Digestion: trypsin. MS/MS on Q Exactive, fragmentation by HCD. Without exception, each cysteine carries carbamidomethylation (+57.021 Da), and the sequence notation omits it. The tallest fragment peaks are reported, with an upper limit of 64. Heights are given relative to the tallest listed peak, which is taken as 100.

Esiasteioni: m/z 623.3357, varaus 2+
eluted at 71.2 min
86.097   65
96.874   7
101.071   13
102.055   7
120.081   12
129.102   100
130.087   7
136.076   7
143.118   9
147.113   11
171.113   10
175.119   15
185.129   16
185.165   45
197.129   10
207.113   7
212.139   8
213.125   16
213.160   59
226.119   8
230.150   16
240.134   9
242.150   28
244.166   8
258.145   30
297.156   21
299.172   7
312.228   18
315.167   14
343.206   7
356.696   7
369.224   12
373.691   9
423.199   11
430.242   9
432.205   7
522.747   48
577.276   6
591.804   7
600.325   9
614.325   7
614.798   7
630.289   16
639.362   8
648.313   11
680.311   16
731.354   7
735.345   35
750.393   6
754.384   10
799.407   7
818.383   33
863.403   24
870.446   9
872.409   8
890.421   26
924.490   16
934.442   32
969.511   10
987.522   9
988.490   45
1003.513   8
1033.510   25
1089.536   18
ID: LVVAQSAM[Oxidation]SPAR, confident, 99%
Modifications: oxidation on M8; Mass error: +1.7 ppm; Matched intensity: 38%; Cleavages seen: 9 of 11; Measured neutral mass: 1244.657 Da
Marked peaks:
mz,ion
175.119,y1
343.206,y3
430.242,y4
577.276,y5
648.313,y6
735.345,y7
863.403,y8
432.205,y8 2+
934.442,y9
1033.510,y10
213.160,b2
312.228,b3
423.199,y8-H2O 2+
870.446,y9-CH4SO
969.511,y10-CH4SO
799.407,b8-NH3
185.165,a2
614.325,precursor-H2O 2+
299.172,VAQ internal
86.097,Imm-L/I
101.071,Imm-Q